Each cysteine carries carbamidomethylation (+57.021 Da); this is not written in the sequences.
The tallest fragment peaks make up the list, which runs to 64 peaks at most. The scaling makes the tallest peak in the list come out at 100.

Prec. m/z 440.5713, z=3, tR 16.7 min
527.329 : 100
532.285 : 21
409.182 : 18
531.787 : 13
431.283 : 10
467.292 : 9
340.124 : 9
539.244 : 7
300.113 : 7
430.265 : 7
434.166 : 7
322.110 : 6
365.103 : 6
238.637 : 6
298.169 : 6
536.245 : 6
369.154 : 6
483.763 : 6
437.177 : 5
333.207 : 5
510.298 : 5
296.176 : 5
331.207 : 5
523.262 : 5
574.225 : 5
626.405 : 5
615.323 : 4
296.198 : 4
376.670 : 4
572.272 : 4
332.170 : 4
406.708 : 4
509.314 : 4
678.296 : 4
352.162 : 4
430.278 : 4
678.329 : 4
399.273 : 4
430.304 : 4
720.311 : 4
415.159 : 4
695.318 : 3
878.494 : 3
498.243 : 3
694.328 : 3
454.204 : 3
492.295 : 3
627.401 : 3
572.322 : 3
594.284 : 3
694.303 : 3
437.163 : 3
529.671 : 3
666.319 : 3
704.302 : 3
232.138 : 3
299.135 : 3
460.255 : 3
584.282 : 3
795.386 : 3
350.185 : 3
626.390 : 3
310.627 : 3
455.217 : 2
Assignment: EKPSDHVPVVGR
Assignment confidence: 99%
Share of listed intensity explained: 43%
Bond coverage: 7 of 11
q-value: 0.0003
Source protein: Exodeoxyribonuclease III (CCNA_02090, A0A0H3C856)
Taxon: Caulobacter vibrioides
Precursor neutral mass: 1318.692 Da
Residues whose order the peaks leave open: E1-K2, P3-S4, D5-H6, G11-R12
Peak assignments: 232.138 (y2); 296.198 (int VPV); 331.207 (y3); 340.124 (int SDH); 352.162 (int DHV); 430.278 (y4); 437.177 (int PSDH); 510.298 (y5-NH3); 527.329 (y5); 531.787 (y10^2); 536.245 (int PSDHV); 539.244 (b5-H2O); 626.405 (y6); 666.319 (a6); 694.303 (b6); 878.494 (y8)

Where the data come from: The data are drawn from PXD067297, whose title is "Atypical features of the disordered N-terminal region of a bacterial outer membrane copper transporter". Sample species: Caulobacter vibrioides NA1000. Experimental condition: strain: NA1000; medium: PYE. The digest was prepared with trypsin. Mass spectrometer used: timsTOF Pro.